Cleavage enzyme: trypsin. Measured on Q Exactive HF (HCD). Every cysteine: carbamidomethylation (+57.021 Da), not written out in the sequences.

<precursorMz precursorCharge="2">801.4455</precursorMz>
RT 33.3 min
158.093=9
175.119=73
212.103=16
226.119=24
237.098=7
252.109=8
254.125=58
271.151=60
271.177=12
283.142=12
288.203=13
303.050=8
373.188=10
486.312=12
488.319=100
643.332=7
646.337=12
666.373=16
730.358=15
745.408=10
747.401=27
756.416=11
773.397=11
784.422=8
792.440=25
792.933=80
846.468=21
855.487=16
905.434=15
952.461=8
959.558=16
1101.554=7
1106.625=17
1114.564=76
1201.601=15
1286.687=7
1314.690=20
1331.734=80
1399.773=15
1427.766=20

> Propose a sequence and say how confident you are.
- NRPQFLVGSN(+0.98)SLLR, probability 0.99

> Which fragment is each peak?
158.093 = y1-NH3; 175.119 = y1; 226.119 = int(PQ); 254.125 = b2-NH3; 271.151 = b2; 271.177 = y2-NH3; 288.203 = y2; 373.188 = int(PQF); 488.319 = y4; 643.332 = b5; 666.373 = y12 2+; 747.401 = y7; 756.416 = b6; 792.440 = prec-H2O 2+; 792.933 = prec-NH3 2+; 846.468 = y8; 855.487 = b7; 959.558 = y9; 1106.625 = y10; 1114.564 = b10; 1201.601 = b11; 1286.687 = a12; 1314.690 = b12; 1331.734 = y12; 1399.773 = a13; 1427.766 = b13

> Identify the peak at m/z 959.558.
The signal at m/z 959.558 corresponds to y9, namely the last 9 residues (LVGSNSLLR), charge 1+.

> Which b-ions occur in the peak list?
b2, b5, b6, b7, b10, b11, b12 and b13.

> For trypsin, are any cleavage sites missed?
Count: 0.